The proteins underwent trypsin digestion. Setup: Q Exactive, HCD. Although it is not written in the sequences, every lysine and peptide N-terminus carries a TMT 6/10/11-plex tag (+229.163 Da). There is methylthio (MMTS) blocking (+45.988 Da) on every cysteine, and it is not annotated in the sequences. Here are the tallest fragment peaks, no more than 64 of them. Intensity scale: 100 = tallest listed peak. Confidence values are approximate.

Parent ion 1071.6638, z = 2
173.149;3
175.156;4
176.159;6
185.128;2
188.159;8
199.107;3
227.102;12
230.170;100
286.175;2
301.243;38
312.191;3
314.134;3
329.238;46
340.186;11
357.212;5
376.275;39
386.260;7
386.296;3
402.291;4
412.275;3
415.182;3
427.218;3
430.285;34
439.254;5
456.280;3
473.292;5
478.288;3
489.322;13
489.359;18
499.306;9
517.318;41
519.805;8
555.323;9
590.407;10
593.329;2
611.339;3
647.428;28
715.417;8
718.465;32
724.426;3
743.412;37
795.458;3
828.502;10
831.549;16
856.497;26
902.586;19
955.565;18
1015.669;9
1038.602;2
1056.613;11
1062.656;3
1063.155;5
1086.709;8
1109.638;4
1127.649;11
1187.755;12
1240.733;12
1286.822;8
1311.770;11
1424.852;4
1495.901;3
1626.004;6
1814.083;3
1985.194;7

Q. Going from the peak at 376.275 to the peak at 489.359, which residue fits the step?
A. Difference 113.084, in line with leucine or isoleucine (L/I) (residue mass 113.084).

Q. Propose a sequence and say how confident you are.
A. VTSPEIVTALAIAGTLK, probability 0.99

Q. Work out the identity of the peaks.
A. intact tag = 230.170, b1 = 329.238, b3 = 517.318, y1 = 376.275, a1 = 301.243, b5 = 743.412, b2 = 430.285, y5 = 718.465, y4 = 647.428, b6 = 856.497, y7 = 902.586, b7 = 955.565, y2 = 489.359, y6 = 831.549, a3 = 489.322, PE internal = 227.102, y10 = 1187.755, b10 = 1240.733, b11 = 1311.770, b8 = 1056.613, b9 = 1127.649, PEI internal = 340.186, y3 = 590.407, a6 = 828.502, y8 = 1015.669, b3-H2O = 499.306, a5 = 715.417, y11 = 1286.822, y9 = 1086.709, y14 = 1626.004, TALA internal = 357.212, PEIV internal = 439.254, precursor-NH3^2+ = 1063.155, b12 = 1424.852, b9-H2O = 1109.638, a2 = 402.291, y16 = 1814.083, b13 = 1495.901, precursor-H2O^2+ = 1062.656, SPEI internal = 427.218, SPE internal = 314.134, PEIVTA internal = 611.339, TSPE internal = 415.182, PE-CO internal = 199.107, b2-H2O = 412.275, b8-H2O = 1038.602, AL internal = 185.128, TAL internal = 286.175